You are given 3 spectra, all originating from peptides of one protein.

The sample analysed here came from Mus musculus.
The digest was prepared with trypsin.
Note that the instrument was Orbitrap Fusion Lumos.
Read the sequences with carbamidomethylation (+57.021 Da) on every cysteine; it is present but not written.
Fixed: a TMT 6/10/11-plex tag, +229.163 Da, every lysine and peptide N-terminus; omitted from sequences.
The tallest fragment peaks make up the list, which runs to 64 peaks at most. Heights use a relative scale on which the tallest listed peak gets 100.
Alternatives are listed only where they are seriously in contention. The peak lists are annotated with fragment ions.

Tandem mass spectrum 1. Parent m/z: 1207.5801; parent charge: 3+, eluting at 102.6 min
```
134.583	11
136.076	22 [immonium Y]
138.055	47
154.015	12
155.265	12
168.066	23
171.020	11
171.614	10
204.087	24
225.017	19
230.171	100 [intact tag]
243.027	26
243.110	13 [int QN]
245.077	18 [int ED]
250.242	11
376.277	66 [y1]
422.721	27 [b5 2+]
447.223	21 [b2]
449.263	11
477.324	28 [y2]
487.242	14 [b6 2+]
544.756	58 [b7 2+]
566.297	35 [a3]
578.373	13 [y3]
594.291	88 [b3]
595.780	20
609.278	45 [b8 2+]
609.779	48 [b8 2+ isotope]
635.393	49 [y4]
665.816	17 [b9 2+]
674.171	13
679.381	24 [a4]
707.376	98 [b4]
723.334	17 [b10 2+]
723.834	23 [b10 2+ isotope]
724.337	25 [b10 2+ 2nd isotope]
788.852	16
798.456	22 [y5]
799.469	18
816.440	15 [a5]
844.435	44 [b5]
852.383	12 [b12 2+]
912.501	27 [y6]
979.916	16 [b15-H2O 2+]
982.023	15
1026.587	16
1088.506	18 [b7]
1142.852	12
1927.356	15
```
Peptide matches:
1. CGFIHEDELDEETGDITQNYINYGTTK, probability 99%

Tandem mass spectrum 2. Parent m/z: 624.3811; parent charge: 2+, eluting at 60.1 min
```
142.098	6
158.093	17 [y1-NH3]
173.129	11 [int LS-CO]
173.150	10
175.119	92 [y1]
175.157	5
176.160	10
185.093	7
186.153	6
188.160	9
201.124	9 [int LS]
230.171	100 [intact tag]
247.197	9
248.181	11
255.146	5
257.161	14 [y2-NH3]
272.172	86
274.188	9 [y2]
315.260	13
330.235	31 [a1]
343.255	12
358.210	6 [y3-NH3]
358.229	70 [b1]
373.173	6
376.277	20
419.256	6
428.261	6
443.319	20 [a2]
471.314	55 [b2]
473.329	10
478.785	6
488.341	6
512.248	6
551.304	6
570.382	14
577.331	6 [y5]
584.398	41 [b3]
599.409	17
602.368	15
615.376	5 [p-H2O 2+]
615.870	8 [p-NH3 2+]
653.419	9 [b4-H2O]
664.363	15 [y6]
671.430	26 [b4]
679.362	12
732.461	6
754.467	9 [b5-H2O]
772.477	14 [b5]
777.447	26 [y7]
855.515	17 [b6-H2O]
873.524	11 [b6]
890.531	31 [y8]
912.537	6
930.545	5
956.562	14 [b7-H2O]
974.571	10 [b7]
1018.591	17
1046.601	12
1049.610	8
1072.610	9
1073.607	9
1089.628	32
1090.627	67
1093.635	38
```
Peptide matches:
1. QILSTTTVR, probability 99%

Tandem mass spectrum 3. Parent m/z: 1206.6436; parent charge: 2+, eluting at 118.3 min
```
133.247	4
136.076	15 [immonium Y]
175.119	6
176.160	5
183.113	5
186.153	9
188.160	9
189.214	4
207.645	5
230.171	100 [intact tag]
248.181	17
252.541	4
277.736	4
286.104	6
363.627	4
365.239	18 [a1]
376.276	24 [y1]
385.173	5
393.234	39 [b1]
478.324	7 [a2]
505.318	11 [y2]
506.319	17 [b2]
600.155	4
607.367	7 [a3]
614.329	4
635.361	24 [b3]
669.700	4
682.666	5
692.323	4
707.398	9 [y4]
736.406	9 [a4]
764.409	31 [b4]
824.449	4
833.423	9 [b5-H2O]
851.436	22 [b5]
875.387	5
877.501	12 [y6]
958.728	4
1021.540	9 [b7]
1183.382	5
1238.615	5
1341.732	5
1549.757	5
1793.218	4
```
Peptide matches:
1. YIEESIGESANLLGAMEK, probability 99%

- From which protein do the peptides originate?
  Vesicular glutamate transporter 2 (Slc17a6, Q8BLE7).

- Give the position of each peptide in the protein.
  YIEESIGESANLLGAMEK (281-298), QILSTTTVR (377-385), CGFIHEDELDEETGDITQNYINYGTTK (516-542).

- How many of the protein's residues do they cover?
  The peptides include 54 of the 582 residues of the protein (9%).